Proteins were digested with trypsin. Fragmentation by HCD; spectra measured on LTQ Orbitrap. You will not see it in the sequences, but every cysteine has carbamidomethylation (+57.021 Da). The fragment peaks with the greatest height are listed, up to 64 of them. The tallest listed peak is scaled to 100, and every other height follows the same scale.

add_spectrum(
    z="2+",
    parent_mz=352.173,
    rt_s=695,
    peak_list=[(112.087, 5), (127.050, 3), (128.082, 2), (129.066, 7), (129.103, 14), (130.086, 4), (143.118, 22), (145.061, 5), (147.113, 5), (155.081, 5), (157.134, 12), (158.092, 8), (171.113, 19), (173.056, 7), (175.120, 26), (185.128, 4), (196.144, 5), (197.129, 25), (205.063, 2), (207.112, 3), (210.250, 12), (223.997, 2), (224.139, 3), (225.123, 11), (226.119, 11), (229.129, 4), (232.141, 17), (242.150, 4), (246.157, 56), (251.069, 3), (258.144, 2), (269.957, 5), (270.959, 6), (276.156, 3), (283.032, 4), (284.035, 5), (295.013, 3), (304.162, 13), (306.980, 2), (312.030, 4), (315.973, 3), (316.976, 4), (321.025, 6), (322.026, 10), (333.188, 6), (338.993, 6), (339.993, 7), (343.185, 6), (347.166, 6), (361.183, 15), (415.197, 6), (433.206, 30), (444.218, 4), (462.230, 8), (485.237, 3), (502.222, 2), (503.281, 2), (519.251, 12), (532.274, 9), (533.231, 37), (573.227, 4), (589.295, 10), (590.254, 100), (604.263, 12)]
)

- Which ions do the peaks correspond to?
  - y1, 175.120
- y2, 246.157
- y3, 361.183
- y5, 533.231
- y6, 590.254
- b2, 171.113
- y1-17, 158.092
- y2-17, 229.129
- y6-17, 573.227
- a2, 143.118
- GD-28 internal, 145.061
- GD internal, 173.056
- immonium R-17, 112.087

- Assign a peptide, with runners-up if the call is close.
  LGGDDAR
Match confidence: 0.98

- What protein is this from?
  Protein HEXIM1 (HEXIM1, O94992), residues 315 to 321.

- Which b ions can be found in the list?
  b2.

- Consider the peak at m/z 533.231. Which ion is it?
  m/z 533.231 = y5; the last 5 residues (GDDAR), charge 1+.

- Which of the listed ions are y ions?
  y1, y2, y3, y5 and y6.